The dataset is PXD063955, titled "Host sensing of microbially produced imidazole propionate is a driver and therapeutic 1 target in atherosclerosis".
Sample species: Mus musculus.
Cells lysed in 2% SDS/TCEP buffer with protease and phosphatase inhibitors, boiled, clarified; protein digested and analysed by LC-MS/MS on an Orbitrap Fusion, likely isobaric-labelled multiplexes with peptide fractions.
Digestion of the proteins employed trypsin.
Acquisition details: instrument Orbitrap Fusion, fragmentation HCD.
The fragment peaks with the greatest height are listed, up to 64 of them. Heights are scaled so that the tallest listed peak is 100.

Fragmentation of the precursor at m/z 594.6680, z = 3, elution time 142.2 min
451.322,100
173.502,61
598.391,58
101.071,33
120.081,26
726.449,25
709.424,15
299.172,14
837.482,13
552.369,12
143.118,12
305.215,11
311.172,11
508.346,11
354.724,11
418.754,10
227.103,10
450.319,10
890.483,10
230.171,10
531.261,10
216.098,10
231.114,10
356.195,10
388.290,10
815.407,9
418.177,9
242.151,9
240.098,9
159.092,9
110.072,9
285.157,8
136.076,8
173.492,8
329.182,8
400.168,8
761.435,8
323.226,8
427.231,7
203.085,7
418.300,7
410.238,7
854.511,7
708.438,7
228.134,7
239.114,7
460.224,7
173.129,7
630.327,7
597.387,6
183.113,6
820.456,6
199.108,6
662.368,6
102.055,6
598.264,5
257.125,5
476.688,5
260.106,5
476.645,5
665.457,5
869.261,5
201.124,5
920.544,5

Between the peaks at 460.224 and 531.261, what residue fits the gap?
That is a gap of 71.037, so it matches alanine (A) (residue mass 71.037).

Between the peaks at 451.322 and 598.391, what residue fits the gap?
Observed difference: 147.069. Matching residue: phenylalanine (F). Residue mass: 147.068.

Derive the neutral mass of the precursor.
The m/z less the proton mass (1.00728), all multiplied by 3, is 1780.982 Da.

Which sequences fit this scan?
LSQMAVQGLQQFK[TMTpro] [0.99]

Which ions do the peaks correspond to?
y1 451.322, y2 598.391, Q immonium 101.071, F immonium 120.081, y3 726.449, y3-NH3 709.424, internal-AVQ 299.172, y4-NH3 837.482, tag ion 305.215, b3-H2O 311.172, b5 531.261, internal-SQ 216.098, internal-AVQG 356.195, b8 815.407, internal-SQMA 418.177, internal-LQ 242.151, internal-VQG 285.157, b3 329.182, internal-QGLQ 427.231, internal-MA 203.085, y4 854.511, y3-H2O 708.438, internal-VQ 228.134, b4 460.224, a2 173.129, b6 630.327, b2-H2O 183.113, internal-QQ 257.125, internal-QM 260.106, b2 201.124